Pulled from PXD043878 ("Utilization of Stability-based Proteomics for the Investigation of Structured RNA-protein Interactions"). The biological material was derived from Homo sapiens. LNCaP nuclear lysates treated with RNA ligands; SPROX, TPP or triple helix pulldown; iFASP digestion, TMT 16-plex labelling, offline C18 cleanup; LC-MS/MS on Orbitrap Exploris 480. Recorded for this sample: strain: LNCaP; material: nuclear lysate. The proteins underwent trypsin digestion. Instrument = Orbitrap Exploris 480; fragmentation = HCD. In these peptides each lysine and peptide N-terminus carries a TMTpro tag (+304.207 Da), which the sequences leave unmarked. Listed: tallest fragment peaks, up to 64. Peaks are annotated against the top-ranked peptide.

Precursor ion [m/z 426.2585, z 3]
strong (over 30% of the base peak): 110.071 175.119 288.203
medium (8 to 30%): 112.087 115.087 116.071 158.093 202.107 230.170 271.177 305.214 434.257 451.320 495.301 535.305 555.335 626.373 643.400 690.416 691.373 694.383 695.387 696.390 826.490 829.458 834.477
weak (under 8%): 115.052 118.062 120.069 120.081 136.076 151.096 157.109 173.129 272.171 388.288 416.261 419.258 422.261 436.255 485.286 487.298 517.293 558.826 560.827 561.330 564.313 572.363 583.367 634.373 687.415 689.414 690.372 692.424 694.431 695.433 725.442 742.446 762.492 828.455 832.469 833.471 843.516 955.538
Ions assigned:
175.119  y1 +R
572.363  y5
643.400  y6 +A
843.516  y8 +TV
422.261  y8^2
434.257  b1 +E
535.305  b2 +T
634.373  b3 +V
833.471  b6 +AGA
157.109  y1-H2O
158.093  y1-NH3
555.335  y5-NH3
626.373  y6-NH3
725.442  y7-NH3
826.490  y8-NH3
517.293  b2-H2O
112.087  immonium R-NH3
305.214  cleaved tag
Peptide: ETVAGALRR
P(correct): 0.98
Competing matches: nothing close
Molecular formula: C48[13C]7H98N16[15N]2O16
Bonds covered: 6 of 8
Organism: Homo sapiens
Neutral mass: 1275.754 Da
Residues whose order the peaks leave open: G5-A6, L7-R8